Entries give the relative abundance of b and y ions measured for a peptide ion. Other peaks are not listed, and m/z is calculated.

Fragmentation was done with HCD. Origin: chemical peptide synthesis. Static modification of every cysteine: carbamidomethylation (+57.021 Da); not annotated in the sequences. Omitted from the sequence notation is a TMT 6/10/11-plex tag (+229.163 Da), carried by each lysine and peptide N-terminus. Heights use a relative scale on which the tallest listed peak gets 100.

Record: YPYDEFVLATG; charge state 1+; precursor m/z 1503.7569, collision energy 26
1143.56,100% b7
1256.64,96% b8
1327.68,80% b9
768.38,50% b4
1044.49,49% b6
1428.72,40% b10
897.42,25% b5
393.23,24% b1
1111.53,13% y10
653.35,6% b3
490.29,1% b2

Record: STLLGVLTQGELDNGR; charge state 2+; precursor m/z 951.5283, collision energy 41
346.18,100% y3
418.25,59% b2
701.44,59% b5
531.33,53% b3
317.20,31% b1
800.51,30% b6
644.42,28% b4
175.12,24% y1
574.29,16% y5
1258.64,14% y12
913.59,10% b7
232.14,9% y2
760.36,9% y7
1102.55,9% y10
461.21,8% y4
989.46,7% y9
1371.72,7% y13
888.42,4% y8
1014.64,3% b8
1201.62,3% y11
1484.81,3% y14
703.34,2% y6
1585.85,2% y15
1328.76,1% b11
1727.94,1% b15

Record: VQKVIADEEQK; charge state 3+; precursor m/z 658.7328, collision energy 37
606.89,100% b7++
457.32,76% b4++
513.86,65% b5++
376.28,54% y1
762.42,53% y4
948.48,50% y6
407.78,34% b3++
504.33,33% y2
877.45,32% y5
329.24,30% b1
735.93,28% b9++
823.48,28% y10++
1061.57,28% y7
633.38,23% y3
671.41,22% b8++
549.38,21% b6++
799.96,14% b10++
759.45,11% y9++
1212.77,8% b7
913.62,7% b4
814.56,6% b3
1026.71,6% b5
1341.81,5% b8
1470.86,5% b9
531.29,3% y7++
1645.95,3% y10

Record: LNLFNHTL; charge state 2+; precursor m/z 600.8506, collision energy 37
831.49,100% b5
570.38,51% b3
717.45,47% b4
132.10,39% y1
457.30,31% b2
343.25,18% b1
484.78,17% b6++
535.30,12% b7++
233.15,10% y2
370.21,8% y3

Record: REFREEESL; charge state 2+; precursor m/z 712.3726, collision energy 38
603.31,100% b7++
538.79,74% b6++
646.83,67% b8++
409.75,49% b4++
474.27,41% b5++
909.43,39% y7
1038.47,32% y8
219.13,30% y2
386.27,30% b1
515.31,26% b2
132.10,11% y1
662.38,9% b3
762.36,6% y6

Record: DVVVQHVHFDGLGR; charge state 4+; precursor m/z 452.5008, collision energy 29
543.33,100% b3
444.27,97% b2
402.25,49% y4
519.27,42% y9++
801.40,41% y7
517.27,32% y5
632.83,30% y11++
664.34,26% y6
642.40,22% b4
454.26,21% b6++
345.20,20% b1
572.33,20% b8++
503.80,17% b7++
401.20,15% y7++
900.47,15% y8
583.30,13% y10++
770.46,13% b5
469.25,11% b10+++
450.74,10% y8++
232.14,9% y2
422.22,7% y11+++
346.51,5% y9+++
175.12,4% y1
381.89,4% b8+++
1006.59,4% b7
1037.53,4% y9
488.26,3% b11+++
731.90,3% y13++
332.67,2% y6++
682.37,2% y12++
907.52,2% b6
389.20,1% y10+++

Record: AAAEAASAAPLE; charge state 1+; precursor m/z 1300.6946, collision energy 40
572.32,100% b4
372.24,80% b2
301.21,64% b1
443.28,61% b3
643.36,61% b5
714.40,40% b6
801.43,27% b7
358.20,7% y3
261.14,6% y2
872.47,4% b8
148.06,1% y1
943.50,1% b9

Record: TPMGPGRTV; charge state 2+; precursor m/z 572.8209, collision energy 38
814.42,100% y8
331.22,76% b1
616.33,34% b4
463.76,26% b7++
559.31,20% b3
219.13,13% y2
586.33,13% y6
514.28,9% b8++
529.31,9% y5
770.41,8% b6
717.37,7% y7
407.72,4% y8++
118.09,2% y1